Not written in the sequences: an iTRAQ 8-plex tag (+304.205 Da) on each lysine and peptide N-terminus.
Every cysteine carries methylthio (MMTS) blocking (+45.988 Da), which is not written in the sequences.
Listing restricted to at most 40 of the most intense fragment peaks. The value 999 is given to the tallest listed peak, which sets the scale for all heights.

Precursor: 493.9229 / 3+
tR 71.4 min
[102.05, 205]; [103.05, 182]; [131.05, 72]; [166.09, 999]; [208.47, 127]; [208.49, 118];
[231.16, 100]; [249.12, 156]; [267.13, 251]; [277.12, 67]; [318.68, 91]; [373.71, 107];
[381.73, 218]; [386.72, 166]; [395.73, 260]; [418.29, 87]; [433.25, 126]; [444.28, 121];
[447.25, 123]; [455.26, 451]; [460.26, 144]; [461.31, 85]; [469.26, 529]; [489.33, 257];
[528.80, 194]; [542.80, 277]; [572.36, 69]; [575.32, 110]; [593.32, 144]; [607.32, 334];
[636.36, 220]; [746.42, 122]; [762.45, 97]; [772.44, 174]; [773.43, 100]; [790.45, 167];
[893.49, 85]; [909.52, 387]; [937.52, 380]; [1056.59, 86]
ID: RMPTFFETF (very strong)
Modified residues: only the fixed ones
Molecular formula: C63[13C]7H102N15[15N]O17S
Theoretical neutral mass: 1478.7535 Da
Error: -4.5 ppm
Matched intensity: 62%
Backbone bonds with an ion: 6 of 8
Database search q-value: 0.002
Specificity: one end was not made by the enzyme
Residues the ladder does not order: M2-T4
Marked peaks: immonium E = 102.05; y1+ = 166.09; b1++ = 231.16; y2-H2O+ = 249.12; y2+ = 267.13; internal FE = 277.12; b4-H2O++ = 386.72; b4++ = 395.73; b5-H2O++ = 460.26; b1+ = 461.31; b5++ = 469.26; b6++ = 542.80; b2-NH3+ = 575.32; b7++ = 607.32; a4+ = 762.45; b4-H2O+ = 772.44; b4-NH3+ = 773.43; b4+ = 790.45; a5+ = 909.52; b5+ = 937.52

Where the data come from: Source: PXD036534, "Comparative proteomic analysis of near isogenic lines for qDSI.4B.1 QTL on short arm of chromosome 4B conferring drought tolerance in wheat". The sample comes from Triticum aestivum. Sample details: strain: near-isogenic line pair qDSI.4B.1-8; material: flag leaf; time: 7 days after anthesis; fraction: 8. The protease used was trypsin. The instrument in this experiment was Q Exactive HF.